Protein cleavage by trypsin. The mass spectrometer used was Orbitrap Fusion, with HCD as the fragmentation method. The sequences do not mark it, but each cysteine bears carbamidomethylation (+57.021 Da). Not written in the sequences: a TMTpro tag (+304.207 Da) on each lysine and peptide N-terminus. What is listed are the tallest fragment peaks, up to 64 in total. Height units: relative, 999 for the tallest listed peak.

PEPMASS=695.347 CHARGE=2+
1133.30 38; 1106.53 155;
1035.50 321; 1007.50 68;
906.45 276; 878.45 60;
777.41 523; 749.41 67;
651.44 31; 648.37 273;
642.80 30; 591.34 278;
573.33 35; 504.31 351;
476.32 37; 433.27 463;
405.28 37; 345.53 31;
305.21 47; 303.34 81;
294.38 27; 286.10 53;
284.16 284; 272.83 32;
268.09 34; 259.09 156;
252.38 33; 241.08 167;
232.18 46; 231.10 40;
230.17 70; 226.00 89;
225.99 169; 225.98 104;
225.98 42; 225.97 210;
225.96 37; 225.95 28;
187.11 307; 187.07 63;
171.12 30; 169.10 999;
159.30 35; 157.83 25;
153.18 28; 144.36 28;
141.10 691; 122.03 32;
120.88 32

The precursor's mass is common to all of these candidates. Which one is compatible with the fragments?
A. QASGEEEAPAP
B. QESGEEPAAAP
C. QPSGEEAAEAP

Option: A; peptide: QASGEEEAPAP. b and y ions matched in the spectrum: 10 for A, 2 for B and 2 for C.

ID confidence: high, 99%
Assignments: 187.11 is y2; 284.16 is y3; 433.27 is b1; 504.31 is b2; 591.34 is b3; 648.37 is b4; 777.41 is b5; 906.45 is b6; 1035.50 is b7; 1106.53 is b8; 169.10 is y2-18; 573.33 is b3-18; 405.28 is a1; 476.32 is a2; 749.41 is a5; 878.45 is a6; 1007.50 is a7; 187.07 is int GE; 231.10 is int EE-28; 241.08 is int EE-18; 259.09 is int EE; 305.21 is cleaved tag